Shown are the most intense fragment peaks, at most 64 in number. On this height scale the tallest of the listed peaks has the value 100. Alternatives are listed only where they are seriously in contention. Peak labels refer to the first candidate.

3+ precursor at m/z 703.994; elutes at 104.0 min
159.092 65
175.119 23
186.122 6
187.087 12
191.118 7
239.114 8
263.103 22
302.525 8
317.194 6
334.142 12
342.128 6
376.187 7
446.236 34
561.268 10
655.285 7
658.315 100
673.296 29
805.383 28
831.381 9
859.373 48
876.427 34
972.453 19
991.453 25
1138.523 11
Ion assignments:
m/z 175.12: y1 +R
m/z 317.19: y3 +AA
m/z 446.24: y4 +E
m/z 561.27: y5 +D
m/z 658.32: y6 +P
m/z 805.38: y7 +F
m/z 876.43: y8 +A
m/z 991.45: y9 +D
m/z 1138.52: y10 +F
m/z 239.11: b2 +TH
m/z 673.30: b6
m/z 859.37: b7 +W
m/z 972.45: b8 +I
m/z 655.29: b6-18
m/z 831.38: a7
m/z 263.10: FD internal
m/z 334.14: FDA internal
m/z 342.13: PDE internal
m/z 376.19: IFD internal
m/z 159.09: immonium W
Candidate peptides: {"THADTFWIFDAFPDEAAR": "99%"}
Mods: none | Monoisotopic mass: 2108.9592 Da | Bonds covered: 12 of 17 | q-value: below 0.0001 | Source protein: Antibiotic biosynthesis monooxygenase (MLI01_32030, A0A4Y4B999)

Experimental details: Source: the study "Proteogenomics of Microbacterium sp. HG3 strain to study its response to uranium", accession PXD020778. The sample derives from Microbacterium sp. Sample details: strain: HG3. The sample was digested using trypsin. Instrument: Q Exactive HF.